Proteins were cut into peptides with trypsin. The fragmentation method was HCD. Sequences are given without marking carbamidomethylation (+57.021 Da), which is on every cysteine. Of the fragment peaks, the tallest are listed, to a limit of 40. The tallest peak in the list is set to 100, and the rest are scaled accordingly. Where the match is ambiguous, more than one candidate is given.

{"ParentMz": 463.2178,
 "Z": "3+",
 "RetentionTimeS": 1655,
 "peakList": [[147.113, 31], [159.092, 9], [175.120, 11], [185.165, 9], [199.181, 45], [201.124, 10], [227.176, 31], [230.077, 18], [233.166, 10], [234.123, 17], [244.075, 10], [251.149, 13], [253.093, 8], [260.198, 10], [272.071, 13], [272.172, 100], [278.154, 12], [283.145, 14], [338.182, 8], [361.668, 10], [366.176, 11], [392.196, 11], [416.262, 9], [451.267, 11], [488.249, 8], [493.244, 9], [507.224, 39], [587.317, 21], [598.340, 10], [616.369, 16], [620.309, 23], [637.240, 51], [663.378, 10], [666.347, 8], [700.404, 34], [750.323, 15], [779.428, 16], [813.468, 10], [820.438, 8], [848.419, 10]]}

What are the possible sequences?
ECLHDIIDNMK
Probability correct: 99%

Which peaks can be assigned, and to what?
147.113 = y1; 272.071 = b2-H2O; 278.154 = y2; 366.176 = int LHD; 392.196 = y3; 493.244 = y8^2+; 507.224 = y4; 620.309 = y5; 637.240 = b5-H2O; 750.323 = b6-H2O; 848.419 = y7

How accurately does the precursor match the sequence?
The computed m/z is 463.2163; the error is therefore +3.2 ppm.

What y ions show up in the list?
y1, y2, y3, y4, y5, y7 and y8.

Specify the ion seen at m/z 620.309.
m/z: 620.309 | Ion: y5 | Description: the last 5 residues (IDNMK), charge 1+

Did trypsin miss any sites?
There are none.